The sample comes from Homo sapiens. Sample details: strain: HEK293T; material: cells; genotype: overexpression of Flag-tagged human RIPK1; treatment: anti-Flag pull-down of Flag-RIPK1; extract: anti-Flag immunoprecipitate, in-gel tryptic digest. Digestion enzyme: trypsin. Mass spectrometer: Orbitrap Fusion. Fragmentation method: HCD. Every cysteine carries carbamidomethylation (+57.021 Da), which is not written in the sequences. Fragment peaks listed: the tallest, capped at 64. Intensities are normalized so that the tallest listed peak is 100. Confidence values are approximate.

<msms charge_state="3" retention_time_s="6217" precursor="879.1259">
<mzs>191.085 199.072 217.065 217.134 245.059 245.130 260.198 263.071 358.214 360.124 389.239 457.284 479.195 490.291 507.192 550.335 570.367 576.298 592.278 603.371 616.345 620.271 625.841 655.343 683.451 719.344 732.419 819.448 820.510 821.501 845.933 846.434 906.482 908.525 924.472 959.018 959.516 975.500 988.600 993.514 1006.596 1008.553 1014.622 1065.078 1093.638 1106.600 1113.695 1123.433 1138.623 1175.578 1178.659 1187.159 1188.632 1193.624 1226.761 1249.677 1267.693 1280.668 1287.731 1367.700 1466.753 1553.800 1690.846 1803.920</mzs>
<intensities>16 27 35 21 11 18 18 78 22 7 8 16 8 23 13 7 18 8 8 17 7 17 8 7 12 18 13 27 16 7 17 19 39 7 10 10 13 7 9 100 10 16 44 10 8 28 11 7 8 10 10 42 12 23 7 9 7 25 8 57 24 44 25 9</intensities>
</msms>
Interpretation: M(+15.99)DPFLVLLHSVSSSLSSSELTELK, 0.99
Calculated monoisotopic mass: 2634.3462 Da; Mass error: +3.7 ppm; Share of listed intensity explained: 79%; From protein: FAS-associated death domain protein (FADD, Q13158); Organism: Homo sapiens; Neutral mass: 2634.356 Da; Residues the ladder does not order: M1-D2, L23-K24
Explained peaks:
- 199.072: b2-CH4SO
- 217.134: int(PF-CO)
- 245.059: b2-H2O
- 245.130: int(PF)
- 260.198: y2
- 263.071: b2
- 358.214: int(PFL)
- 360.124: b3
- 389.239: y3
- 457.284: int(PFLV)
- 479.195: a4
- 490.291: y4
- 507.192: b4
- 570.367: int(PFLVL)
- 576.298: b10-H2O^2
- 592.278: a5
- 603.371: y5
- 620.271: b5
- 625.841: b11-H2O^2
- 655.343: b6-CH4SO
- 683.451: int(PFLVLL)
- 719.344: b6
- 732.419: y6
- 819.448: y7
- 845.933: y16^2
- 846.434: y16^2 13C
- 906.482: y8
- 959.018: y18^2
- 959.516: y18^2 13C
- 975.500: y9-H2O
- 993.514: y9
- 1008.553: y19^2
- 1065.078: y20^2
- 1106.600: y10
- 1138.623: y21^2
- 1178.659: y22-NH3^2
- 1187.159: y22^2
- 1193.624: y11
- 1280.668: y12
- 1367.700: y13
- 1466.753: y14
- 1553.800: y15
- 1690.846: y16
- 1803.920: y17